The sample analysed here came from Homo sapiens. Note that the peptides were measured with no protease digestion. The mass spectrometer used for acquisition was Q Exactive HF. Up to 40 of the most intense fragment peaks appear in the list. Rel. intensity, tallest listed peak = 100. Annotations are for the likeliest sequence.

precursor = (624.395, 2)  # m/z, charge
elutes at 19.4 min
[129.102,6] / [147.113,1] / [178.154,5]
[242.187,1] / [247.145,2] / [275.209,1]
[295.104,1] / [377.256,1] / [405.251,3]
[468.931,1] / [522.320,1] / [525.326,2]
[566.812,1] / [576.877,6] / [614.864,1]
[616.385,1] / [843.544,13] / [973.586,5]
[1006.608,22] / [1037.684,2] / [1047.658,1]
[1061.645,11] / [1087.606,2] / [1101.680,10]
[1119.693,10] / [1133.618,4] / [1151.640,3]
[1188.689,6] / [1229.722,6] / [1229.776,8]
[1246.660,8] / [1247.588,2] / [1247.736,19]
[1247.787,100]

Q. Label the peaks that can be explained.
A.
147.113  y(1)
275.209  y(2)
843.544  y(7)
1006.608  y(8)
1119.693  y(9)
242.187  b(2)
405.251  b(3)
973.586  b(8)
1101.680  b(9)
129.102  y(1)-H2O
377.256  a(3)
1247.787  precursor

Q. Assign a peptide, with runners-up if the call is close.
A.
* KIYPKNTKKK - 99%

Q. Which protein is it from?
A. ATPase family AAA domain-containing protein 5 (ATAD5, Q96QE3), residues 1438 to 1447.